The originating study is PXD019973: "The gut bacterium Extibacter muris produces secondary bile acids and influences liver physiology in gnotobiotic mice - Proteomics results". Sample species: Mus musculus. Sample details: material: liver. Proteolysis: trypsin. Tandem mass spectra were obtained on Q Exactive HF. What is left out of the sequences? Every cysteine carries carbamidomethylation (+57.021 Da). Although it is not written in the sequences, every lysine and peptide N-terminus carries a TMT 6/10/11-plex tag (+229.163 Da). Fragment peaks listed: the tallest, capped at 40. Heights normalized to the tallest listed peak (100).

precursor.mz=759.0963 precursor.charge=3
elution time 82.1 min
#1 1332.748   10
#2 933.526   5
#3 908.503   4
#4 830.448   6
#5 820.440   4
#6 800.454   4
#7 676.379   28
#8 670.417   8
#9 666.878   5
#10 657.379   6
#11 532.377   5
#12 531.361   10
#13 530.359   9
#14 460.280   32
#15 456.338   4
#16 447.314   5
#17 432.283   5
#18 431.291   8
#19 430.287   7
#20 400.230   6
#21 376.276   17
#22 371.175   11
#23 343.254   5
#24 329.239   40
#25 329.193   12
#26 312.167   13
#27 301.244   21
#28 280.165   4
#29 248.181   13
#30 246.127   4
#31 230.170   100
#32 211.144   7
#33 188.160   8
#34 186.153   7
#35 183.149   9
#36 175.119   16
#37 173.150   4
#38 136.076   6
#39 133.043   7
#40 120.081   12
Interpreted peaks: 133.04 = immonium C(cam), 136.08 = immonium Y, 175.12 = y1, 183.15 = int(PI-28), 211.14 = int(PI), 230.17 = cleaved tag, 301.24 = a1, 312.17 = y3-17, 329.19 = y3, 329.24 = b1, 371.18 = int(PIC), 400.23 = y4, 432.28 = a2, 460.28 = b2, 657.38 = int(PSKD), 666.88 = y10^2, 670.42 = b4, 676.38 = y6, 800.45 = b10^2, 820.44 = int(PSKDY), 830.45 = b5, 908.50 = y14^2, 933.53 = int(PSKDYI), 1332.75 = y10
Peptide matches:
* VMPICLPSKDYIAPGR, probability 99%
PTMs: only the fixed ones; Precursor mass error: +1.6 ppm; Backbone bonds with an ion: 9 of 15; From protein: Haptoglobin (Hp, Q61646); Protein positions: 203-218; Protein's organism: Mus musculus; Observed mass: 2274.267 Da